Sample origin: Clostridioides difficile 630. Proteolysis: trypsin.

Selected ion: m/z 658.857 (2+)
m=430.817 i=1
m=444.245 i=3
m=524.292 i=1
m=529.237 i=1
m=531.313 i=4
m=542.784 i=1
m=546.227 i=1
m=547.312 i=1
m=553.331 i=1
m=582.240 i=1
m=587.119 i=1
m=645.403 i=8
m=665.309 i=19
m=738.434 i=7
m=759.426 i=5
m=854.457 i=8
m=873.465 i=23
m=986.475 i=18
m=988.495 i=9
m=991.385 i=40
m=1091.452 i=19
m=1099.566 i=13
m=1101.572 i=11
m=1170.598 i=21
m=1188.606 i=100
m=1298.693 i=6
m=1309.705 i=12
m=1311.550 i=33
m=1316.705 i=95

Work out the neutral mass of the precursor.
Subtract 1.00728 from the m/z and multiply the result by 2: 1315.699 Da.

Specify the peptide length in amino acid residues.
It contains 12 residues.

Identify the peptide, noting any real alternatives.
KSIDNVEAEIAK, 99%

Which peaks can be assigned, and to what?
b4 = 444.25, y5 = 531.31, y10-17(2+) = 542.78, y7 = 759.43, y8 = 873.47, b9 = 986.48, y9 = 988.50, b10 = 1099.57, y10 = 1101.57, b11 = 1170.60, y11 = 1188.61, p = 1316.71

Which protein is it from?
Phosphoenolpyruvate-protein phosphotransferase (ptsI, Q183J1), residues 30 to 41.

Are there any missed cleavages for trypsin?
It contains 1, located after K1.

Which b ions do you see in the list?
b4, b9, b10 and b11.